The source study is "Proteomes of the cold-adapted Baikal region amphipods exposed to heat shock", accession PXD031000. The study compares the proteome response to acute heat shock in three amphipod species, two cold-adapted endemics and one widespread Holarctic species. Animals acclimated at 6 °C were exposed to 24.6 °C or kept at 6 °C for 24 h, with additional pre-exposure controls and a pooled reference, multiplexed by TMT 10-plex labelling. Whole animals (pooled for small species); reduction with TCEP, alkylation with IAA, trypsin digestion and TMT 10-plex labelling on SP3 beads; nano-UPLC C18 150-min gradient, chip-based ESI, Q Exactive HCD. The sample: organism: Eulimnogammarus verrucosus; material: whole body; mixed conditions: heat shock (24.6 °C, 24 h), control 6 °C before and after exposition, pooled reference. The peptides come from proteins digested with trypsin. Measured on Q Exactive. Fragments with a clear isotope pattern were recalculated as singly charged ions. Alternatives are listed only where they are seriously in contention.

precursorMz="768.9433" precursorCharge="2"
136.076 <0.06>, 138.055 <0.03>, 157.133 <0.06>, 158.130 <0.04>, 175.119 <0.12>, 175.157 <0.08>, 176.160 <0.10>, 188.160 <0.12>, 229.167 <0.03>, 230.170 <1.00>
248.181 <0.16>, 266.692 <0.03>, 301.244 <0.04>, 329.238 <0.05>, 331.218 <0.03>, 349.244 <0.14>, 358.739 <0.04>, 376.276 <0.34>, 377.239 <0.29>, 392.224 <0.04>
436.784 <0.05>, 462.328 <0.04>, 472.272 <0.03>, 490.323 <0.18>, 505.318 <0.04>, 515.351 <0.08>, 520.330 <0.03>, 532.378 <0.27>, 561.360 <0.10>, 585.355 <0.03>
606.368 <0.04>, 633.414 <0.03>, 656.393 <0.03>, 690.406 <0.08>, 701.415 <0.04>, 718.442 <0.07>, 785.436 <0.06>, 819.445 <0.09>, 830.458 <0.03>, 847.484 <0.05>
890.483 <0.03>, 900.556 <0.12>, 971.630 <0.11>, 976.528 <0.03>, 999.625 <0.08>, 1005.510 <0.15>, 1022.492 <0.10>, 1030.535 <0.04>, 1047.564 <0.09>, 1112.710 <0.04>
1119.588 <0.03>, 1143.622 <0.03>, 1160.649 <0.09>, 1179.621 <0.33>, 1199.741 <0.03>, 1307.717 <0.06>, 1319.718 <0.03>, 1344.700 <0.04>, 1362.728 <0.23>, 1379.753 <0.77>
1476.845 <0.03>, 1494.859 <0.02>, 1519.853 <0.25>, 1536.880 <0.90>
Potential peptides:
  [TMT6plex]-FLAEEADRK[TMT6plex], 99%
PTMs: a TMT 6/10/11-plex tag on the N-terminus and a TMT 6/10/11-plex tag on K9 | Elemental formula: C63[13C]8H115N15[15N]2O20 | Precursor mass error: +0.5 ppm | Matched intensity: 53% | Bond coverage: 8 of 8 | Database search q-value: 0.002 | Order not shown by the fragments: none
Matched peaks: cleaved tag at 230.170 | precursor at 1536.880 | y1 at 376.276 | b1 at 377.239 | y2 at 532.378 | b2 at 490.323 | b7 at 1005.510 | a1 at 349.244 | b3 at 561.360 | b5 at 819.445 | y8 at 1160.649 | y7 at 1047.564 | y2-NH3 at 515.351 | b4 at 690.406 | y4 at 718.442 | y5 at 847.484 | a2 at 462.328 | y7-NH3 at 1030.535 | y4-NH3 at 701.415 | y6 at 976.528 | b6 at 890.483 | y5-NH3 at 830.458